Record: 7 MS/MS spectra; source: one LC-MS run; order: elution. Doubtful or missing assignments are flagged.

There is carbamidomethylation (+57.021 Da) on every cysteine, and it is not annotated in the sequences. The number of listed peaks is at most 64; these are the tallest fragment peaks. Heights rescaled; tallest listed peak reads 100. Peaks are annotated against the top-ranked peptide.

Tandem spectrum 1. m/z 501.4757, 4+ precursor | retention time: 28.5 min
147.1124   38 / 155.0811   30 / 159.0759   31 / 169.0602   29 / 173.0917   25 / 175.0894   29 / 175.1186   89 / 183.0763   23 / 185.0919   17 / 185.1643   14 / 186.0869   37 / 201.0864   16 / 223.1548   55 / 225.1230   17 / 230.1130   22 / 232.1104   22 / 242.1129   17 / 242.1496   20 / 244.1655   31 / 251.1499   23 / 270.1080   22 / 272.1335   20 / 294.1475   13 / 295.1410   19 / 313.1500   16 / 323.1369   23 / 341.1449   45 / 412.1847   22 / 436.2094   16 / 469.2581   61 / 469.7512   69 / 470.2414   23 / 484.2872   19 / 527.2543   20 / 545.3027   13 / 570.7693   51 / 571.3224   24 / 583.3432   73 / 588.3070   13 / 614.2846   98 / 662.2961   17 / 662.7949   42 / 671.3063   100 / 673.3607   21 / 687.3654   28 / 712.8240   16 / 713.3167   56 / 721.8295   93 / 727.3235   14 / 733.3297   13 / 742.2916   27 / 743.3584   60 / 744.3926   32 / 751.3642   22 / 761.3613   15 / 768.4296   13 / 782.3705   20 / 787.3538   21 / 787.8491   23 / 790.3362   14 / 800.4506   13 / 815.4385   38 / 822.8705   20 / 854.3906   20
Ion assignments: none made
Interpretation: unassigned

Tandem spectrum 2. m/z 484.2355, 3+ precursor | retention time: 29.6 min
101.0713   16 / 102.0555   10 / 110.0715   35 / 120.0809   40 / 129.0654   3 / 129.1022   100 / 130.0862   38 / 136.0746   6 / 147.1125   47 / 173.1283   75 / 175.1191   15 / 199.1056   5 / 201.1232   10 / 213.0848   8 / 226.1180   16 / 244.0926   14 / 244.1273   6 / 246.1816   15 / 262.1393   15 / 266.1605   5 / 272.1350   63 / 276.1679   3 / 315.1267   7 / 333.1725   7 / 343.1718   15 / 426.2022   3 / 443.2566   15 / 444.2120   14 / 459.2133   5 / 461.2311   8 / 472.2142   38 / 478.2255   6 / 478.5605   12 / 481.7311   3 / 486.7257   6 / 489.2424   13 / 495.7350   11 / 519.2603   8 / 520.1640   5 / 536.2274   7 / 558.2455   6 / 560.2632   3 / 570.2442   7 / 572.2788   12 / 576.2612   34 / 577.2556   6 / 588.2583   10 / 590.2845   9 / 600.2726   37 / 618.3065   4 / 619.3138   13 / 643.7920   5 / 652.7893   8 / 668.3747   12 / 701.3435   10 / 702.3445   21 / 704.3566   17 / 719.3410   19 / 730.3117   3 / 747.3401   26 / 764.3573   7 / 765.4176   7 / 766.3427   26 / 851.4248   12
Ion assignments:
y(1) 147.1125
y(2) 262.1393
y(3) 333.1725
y(4) 461.2311
y(5) 576.2612
y(6) 704.3566
y(7) 851.4248
y(10) 2+ 590.2845
b(2) 272.1350
b(3) 343.1718
b(4) 472.2142
b(5) 600.2726
b(6) 747.3401
b(8) 2+ 495.7350
b(11) 2+ 652.7893
y(1)-H2O 129.1022
y(1)-NH3 130.0862
y(2)-H2O 244.1273
y(4)-NH3 444.2120
y(5)-H2O 558.2455
y(8)-NH3 2+ 481.7311
b(6)-NH3 730.3117
b(8)-H2O 2+ 486.7257
b(11)-H2O 2+ 643.7920
a(5) 572.2788
a(6) 719.3410
parent-NH3 3+ 478.5605
int(DQ) 244.0926
int(FK) 276.1679
int(DQA) 315.1267
Imm-Q 101.0713
Imm-E 102.0555
Imm-F 120.0809
Interpretation: RN[Deamidated]AEQFKDQADK, high, 90%
Theoretical neutral mass: 1449.6848 Da
Explained intensity: 63%
Protein's organism: Mus musculus

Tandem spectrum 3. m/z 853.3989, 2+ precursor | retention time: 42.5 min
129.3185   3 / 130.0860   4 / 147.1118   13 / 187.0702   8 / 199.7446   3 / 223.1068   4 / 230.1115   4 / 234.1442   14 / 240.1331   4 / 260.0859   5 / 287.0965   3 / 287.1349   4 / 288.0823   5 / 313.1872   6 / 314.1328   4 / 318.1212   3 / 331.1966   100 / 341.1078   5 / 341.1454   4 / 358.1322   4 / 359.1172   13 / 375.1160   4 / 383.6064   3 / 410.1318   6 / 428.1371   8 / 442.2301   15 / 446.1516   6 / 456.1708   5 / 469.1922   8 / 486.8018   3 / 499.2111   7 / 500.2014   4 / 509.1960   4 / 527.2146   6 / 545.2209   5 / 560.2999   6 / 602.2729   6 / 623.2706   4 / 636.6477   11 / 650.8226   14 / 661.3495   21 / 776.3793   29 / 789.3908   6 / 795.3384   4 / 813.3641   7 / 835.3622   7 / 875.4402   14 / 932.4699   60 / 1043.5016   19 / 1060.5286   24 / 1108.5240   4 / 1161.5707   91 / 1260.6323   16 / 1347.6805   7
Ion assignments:
y(1) 147.1118
y(2) 234.1442
y(3) 331.1966
y(5) 560.2999
y(6) 661.3495
y(7) 776.3793
y(8) 875.4402
y(9) 932.4699
y(10) 1060.5286
y(11) 1161.5707
y(12) 1260.6323
y(13) 1347.6805
b(2) 187.0702
b(4) 359.1172
b(5) 446.1516
b(6) 545.2209
y(1)-NH3 130.0860
y(3)-H2O 313.1872
y(4)-NH3 442.2301
y(10)-NH3 1043.5016
b(4)-H2O 341.1078
b(5)-H2O 428.1371
b(6)-H2O 527.2146
int(TQ) 230.1115
int(GN[Deamidated]S) 260.0859
int(TQG) 287.1349
int(DGN[Deamidated]) 288.0823
int(DGN[Deamidated]S) 375.1160
Interpretation: ADGN[Deamidated]SVTQGVDTTQPSK, high, 95%
Theoretical neutral mass: 1704.7802 Da
Explained intensity: 79%

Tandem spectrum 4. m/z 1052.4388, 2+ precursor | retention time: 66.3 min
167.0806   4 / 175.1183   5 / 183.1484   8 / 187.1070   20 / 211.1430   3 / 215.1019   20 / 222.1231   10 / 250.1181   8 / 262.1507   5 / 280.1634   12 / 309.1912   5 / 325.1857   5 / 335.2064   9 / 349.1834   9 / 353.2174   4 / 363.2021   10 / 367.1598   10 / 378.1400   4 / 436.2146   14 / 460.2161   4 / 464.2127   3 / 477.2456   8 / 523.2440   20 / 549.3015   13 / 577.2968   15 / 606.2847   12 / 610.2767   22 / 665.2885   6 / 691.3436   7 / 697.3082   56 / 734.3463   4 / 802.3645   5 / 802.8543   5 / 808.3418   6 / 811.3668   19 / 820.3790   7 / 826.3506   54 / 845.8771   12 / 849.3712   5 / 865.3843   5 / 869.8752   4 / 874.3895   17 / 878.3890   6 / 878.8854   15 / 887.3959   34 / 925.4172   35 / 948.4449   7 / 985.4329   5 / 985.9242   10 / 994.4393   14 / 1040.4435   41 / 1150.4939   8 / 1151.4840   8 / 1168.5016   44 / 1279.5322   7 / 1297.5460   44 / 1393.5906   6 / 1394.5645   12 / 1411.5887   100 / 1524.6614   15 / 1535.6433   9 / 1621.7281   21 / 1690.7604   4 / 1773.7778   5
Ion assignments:
y(1) 175.1183
y(2) 262.1507
y(3) 349.1834
y(4) 436.2146
y(5) 523.2440
y(6) 610.2767
y(7) 697.3082
y(8) 826.3506
y(9) 925.4172
y(10) 1040.4435
y(11) 1168.5016
y(12) 1297.5460
y(13) 1411.5887
y(14) 1524.6614
y(15) 1621.7281
y(15) 2+ 811.3668
b(2) 215.1019
y(8)-H2O 808.3418
y(11)-H2O 1150.4939
y(11)-NH3 1151.4840
y(12)-H2O 1279.5322
y(13)-H2O 1393.5906
y(13)-NH3 1394.5645
y(15)-H2O 2+ 802.3645
y(15)-NH3 2+ 802.8543
y(16)-H3PO4 1690.7604
y(16)-H3PO4 2+ 845.8771
y(18)-H2O 2+ 985.9242
a(2) 187.1070
int(PI-CO) 183.1484
int(PI) 211.1430
int(PIN) 325.1857
int(S[Phospho]PI) 378.1400
Interpretation: DVTS[Phospho]PINEQDVESSSSSSR, high, 95%
Theoretical neutral mass: 2102.8641 Da
Explained intensity: 70%
Protein's organism: Mus musculus

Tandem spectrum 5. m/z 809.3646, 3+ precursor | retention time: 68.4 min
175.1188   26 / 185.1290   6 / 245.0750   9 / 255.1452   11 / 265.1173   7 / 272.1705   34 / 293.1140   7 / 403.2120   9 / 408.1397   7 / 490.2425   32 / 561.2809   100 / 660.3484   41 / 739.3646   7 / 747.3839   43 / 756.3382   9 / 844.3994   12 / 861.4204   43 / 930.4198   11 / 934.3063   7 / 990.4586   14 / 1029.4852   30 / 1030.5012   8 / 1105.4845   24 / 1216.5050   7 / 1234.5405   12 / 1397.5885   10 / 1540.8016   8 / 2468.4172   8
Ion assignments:
y(1) 175.1188
y(2) 272.1705
y(3) 403.2120
y(4) 490.2425
y(5) 561.2809
y(6) 660.3484
y(7) 747.3839
y(8) 861.4204
y(9) 990.4586
y(10) 1105.4845
y(11) 1234.5405
y(12) 1397.5885
b(7) 756.3382
b(9) 930.4198
b(10) 1029.4852
y(2)-NH3 255.1452
y(8)-NH3 844.3994
y(11)-H2O 1216.5050
int(ED) 245.0750
int(YE-CO) 265.1173
int(YE) 293.1140
int(YED) 408.1397
Interpretation: ASNKPEESSVYEDENSVASMPR, very high, 99%
Theoretical neutral mass: 2425.0703 Da
Explained intensity: 92%
Protein's organism: Mus musculus

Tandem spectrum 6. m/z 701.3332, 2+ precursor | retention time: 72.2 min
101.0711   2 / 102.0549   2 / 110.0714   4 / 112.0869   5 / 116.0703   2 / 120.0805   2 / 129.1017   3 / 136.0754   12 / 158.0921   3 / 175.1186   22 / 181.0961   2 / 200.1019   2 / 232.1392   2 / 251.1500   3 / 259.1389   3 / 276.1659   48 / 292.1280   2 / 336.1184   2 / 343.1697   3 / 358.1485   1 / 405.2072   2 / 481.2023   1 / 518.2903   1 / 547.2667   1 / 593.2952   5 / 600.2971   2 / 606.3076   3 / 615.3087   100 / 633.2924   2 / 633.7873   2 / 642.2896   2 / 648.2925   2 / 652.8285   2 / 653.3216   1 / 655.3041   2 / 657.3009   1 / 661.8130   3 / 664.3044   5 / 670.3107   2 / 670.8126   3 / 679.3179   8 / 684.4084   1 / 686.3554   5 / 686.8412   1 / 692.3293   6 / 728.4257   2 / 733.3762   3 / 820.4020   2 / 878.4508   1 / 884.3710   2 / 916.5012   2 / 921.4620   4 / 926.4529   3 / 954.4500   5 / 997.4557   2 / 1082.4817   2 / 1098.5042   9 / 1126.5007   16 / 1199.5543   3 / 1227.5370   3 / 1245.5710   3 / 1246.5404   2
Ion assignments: none made
Interpretation: no confident match

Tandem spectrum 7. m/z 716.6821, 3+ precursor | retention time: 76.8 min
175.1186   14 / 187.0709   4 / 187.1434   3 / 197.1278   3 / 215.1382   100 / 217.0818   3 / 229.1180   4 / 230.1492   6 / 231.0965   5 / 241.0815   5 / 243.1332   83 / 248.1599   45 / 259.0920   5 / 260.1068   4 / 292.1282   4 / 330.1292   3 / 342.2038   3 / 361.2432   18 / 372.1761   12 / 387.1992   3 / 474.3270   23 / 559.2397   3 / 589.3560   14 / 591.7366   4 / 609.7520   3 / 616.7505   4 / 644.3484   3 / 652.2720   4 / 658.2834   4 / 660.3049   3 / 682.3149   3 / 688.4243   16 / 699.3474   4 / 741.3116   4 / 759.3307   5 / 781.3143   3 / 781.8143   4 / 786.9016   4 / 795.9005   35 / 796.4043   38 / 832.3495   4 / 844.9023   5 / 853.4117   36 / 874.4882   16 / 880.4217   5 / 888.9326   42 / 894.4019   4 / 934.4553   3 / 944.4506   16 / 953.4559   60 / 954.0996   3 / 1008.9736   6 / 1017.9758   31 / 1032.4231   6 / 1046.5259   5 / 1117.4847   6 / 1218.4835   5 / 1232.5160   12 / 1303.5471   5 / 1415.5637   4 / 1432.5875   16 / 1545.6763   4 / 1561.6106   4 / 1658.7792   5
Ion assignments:
y(2) 248.1599
y(3) 361.2432
y(4) 474.3270
y(5) 589.3560
y(6) 688.4243
y(8) 874.4882
y(10) 1046.5259
y(15) 2+ 795.9005
y(16) 2+ 853.4117
y(17) 2+ 888.9326
y(18) 2+ 953.4559
y(19) 2+ 1017.9758
b(2) 243.1332
b(3) 372.1761
b(17) 2+ 894.4019
y(2)-H2O 230.1492
y(15)-H2O 2+ 786.9016
y(16)-NH3 2+ 844.9023
y(17)-NH3 2+ 880.4217
y(18)-H2O 2+ 944.4506
y(19)-H2O 2+ 1008.9736
a(2) 215.1382
int(AN[Deamidated]) 187.0709
int(EV) 229.1180
int(ET) 231.0965
int(EE-H2O) 241.0815
int(EE) 259.0920
int(EEA) 330.1292
int(DLL) 342.2038
int(RET) 387.1992
y(15) 2+ iso1 796.4043
Interpretation: IEEAN[Deamidated]GRETTGDGEVDLLTK, high, 90%
Theoretical neutral mass: 2147.0230 Da
Explained intensity: 80%
Protein's organism: Mus musculus

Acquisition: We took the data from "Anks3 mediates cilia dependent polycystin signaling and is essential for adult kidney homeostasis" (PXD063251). Species of origin: Mus musculus. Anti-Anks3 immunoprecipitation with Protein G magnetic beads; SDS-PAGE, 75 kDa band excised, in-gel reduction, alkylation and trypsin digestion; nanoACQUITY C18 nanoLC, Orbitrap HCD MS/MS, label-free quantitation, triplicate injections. Conditions of this sample: strain: Pkd1 flox/flox; Pax8rtTA; TetOCre; material: primary kidney cell culture; extract: anti-Anks3 immunoprecipitate, 75 kDa gel band. The proteins underwent trypsin digestion. Mass spectrometer used: Q Exactive Plus.